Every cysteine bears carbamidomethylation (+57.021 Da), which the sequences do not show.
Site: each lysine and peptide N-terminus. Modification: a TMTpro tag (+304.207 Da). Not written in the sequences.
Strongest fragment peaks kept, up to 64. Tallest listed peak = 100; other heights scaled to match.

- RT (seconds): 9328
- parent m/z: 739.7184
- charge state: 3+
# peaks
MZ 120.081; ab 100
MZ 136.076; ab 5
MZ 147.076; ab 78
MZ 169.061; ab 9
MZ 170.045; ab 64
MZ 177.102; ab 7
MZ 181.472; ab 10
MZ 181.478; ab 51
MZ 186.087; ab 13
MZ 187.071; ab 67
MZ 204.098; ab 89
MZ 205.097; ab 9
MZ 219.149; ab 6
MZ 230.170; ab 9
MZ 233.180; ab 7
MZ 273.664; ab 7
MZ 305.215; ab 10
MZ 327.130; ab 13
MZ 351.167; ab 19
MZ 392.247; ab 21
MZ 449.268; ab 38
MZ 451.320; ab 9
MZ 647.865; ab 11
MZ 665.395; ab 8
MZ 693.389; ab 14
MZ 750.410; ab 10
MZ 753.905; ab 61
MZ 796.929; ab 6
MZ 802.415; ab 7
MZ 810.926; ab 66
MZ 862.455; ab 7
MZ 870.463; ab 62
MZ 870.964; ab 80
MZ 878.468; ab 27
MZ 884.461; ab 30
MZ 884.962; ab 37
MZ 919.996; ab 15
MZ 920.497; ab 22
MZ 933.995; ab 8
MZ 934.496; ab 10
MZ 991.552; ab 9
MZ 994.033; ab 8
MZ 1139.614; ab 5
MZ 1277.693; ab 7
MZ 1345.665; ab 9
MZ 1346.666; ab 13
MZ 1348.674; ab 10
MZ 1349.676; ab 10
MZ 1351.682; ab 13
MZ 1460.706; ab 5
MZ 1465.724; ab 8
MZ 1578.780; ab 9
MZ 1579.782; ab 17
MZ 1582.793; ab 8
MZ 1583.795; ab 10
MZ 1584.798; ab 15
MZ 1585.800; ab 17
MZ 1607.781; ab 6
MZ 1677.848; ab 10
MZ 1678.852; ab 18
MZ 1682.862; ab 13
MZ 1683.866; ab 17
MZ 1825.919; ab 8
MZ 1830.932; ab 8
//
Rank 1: SGPFGQIFRPDNFVFGQ
Conf.: 99%
Not ruled out: none
Modified residues: only the fixed ones; Formula: C98[13C]7H150N24[15N]2O27; Calculated mass: 2216.1339 Da; Precursor mass error: -0.3 ppm; Backbone bonds with an ion: 13 of 16; Neutral mass: 2216.133 Da; Specificity: one end was not made by the enzyme
Fragment annotation: 120.081 imm(F), 147.076 y(1), 177.102 FG-CO internal, 186.087 y(2)-H2O, 187.071 y(2)-NH3, 204.098 y(2), 205.097 FG internal, 305.215 tag ion, 327.130 PDN internal, 351.167 y(3), 392.247 b(1), 449.268 b(2), 647.865 b(9)(2+), 665.395 a(4), 693.389 b(4), 750.410 b(5), 753.905 b(11)(2+), 802.415 b(12)-NH3(2+), 810.926 b(12)(2+), 878.468 b(6), 884.461 b(13)(2+), 884.962 b(13)(2+) iso1, 933.995 b(14)(2+), 934.496 b(14)(2+) iso1, 991.552 b(7), 1277.693 b(9)-NH3

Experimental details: Species in the dataset: Homo sapiens and Mus musculus. Sample conditions: run type: fraction series; material: hippocampus; tmt channels: wild type and Crbn knockout mice (4 each); fraction: 10. The peptides come from proteins digested with trypsin. The peptide ions were fragmented by HCD; the mass spectrometer was Orbitrap Eclipse.